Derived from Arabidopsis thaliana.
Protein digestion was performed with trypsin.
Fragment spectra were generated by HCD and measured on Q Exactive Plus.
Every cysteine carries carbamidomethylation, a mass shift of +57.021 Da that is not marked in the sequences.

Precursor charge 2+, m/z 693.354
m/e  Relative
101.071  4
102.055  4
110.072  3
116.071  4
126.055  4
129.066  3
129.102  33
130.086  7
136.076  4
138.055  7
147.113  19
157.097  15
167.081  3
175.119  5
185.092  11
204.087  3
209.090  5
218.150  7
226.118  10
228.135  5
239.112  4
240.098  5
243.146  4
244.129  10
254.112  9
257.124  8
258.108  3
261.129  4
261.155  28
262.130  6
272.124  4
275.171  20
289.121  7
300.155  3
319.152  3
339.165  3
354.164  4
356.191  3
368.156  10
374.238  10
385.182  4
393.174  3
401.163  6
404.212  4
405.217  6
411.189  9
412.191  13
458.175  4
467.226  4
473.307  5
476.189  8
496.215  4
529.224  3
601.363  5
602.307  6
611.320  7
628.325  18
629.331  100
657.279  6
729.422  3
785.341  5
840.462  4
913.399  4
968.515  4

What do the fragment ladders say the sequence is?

The precursor ion at m/z 693.354 carries charge 2+, so its neutral mass is 1384.693 Da.

y series, read from the C-terminus, beginning at water plus a proton (19.018):
y1 147.113: +128.095 = K
y2 261.155: +114.042 = N
y3 374.238: +113.083 = L/I
y4 473.307: +99.069 = V
y5 601.363: +128.056 = Q
y6 729.422: +128.059 = Q
Delta mass, final y ion to intact peptide (MH+): 656.28 = a stretch of undetermined residues

b series from the N-terminal end, starting value H+ (1.007):
b2 185.092: +184.085 = a gap, perhaps P + S
b3 272.124: +87.032 = S
b4 401.163: +129.039 = E
b5 529.224: +128.061 = Q
b6 657.279: +128.055 = Q
b7 785.341: +128.062 = Q
b8 913.399: +128.058 = Q

Combined: [184.085 Da]SEQQQQVLNK. These steps give only the mass of each gap. L stands for leucine or isoleucine, which have the same mass.

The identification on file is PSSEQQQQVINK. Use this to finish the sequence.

Gap 184.085 -> PS (184.085)
Total: 1384.695 Da calculated, 1384.693 Da from the precursor.

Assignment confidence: 0.99
Peak annotations: y1-18 129.10 | y2 261.16 | y1 147.11 | a2 157.10 | b2 185.09 | y3 374.24 | a3 244.13 | b3-18 254.11 | y1-17 130.09 | b4 401.16 | b6 657.28 | y4 473.31 | b7 785.34 | y5 601.36 | internal QQQ 385.18 | y7-17 840.46 | y8-17 968.52 | b8 913.40 | b3 272.12 | E immonium 102.06 | Q immonium 101.07 | y2-18 243.15 | y6 729.42 | b2-18 167.08 | internal QQV 356.19 | b5 529.22